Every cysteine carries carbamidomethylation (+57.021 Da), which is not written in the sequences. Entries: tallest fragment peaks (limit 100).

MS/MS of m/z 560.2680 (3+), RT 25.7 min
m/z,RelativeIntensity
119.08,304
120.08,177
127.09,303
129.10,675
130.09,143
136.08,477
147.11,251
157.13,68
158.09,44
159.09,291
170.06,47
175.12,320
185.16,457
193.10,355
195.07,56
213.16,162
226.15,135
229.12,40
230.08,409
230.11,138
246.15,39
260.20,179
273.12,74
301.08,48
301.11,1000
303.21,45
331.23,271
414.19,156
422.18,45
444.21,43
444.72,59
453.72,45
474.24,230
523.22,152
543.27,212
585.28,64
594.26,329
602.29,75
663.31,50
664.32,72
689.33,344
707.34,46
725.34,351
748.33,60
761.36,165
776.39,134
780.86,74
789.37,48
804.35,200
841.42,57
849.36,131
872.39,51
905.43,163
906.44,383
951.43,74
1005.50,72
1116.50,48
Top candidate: TQNDRIFDSQNNAR (99%)
Calculated monoisotopic mass: 1677.7819 Da
Precursor error: +0.2 ppm
Bond coverage: 9 of 13
Residues whose order the peaks leave open: N3-I6
What each peak is: y(12)^2 (725.34), y(6) (689.33), b(10)-H2O^2 (594.26), y(1) (175.12), y(4) (474.24), y(7) (804.35), imm. F (120.08), b(2) (230.11), y(5) (602.29), y(13)-NH3^2 (780.86), y(8) (951.43), y(5)-NH3 (585.28), y(13)^2 (789.37), y(1)-NH3 (158.09), y(2) (246.15)

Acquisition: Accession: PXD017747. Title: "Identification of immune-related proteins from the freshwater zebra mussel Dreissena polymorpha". Sample species: Dreissena polymorpha. For digestion, trypsin was used. Spectra from Q Exactive HF.